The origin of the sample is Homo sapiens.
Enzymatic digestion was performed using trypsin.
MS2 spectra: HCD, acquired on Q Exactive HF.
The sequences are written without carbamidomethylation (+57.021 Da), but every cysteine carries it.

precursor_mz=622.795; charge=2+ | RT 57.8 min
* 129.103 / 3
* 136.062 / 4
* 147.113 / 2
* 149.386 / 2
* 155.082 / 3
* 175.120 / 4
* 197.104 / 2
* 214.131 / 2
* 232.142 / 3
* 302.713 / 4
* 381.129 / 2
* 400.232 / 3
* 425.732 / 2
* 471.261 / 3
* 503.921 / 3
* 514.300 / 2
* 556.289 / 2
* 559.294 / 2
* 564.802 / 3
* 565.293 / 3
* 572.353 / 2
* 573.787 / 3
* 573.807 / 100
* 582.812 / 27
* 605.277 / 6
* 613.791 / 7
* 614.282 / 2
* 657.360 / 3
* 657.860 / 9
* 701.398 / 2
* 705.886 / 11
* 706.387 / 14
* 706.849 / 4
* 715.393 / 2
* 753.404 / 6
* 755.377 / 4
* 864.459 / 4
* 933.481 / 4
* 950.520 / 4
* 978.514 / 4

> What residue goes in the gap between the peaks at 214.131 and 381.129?
gap=166.998; residue=serine (S) with phosphorylation; residue mass=166.998

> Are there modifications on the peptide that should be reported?
Yes - phosphorylation on S3.

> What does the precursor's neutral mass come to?
1243.575 Da. Working: subtract the proton mass 1.00728 from the m/z, then multiply by 2.

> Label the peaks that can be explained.
y1 at 175.12; y2 at 232.14; y5 at 572.35; y6 at 701.40; y7 at 864.46; b2 at 214.13; b3 at 381.13; y8-98 at 933.48; b2-17 at 197.10; precursor-98(2+) at 573.81; precursor-18(2+) at 613.79; precursor-17(2+) at 614.28

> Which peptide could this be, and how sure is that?
GRS[+79.9663]YENLLGR
P(correct): 0.99
Other contenders: n/a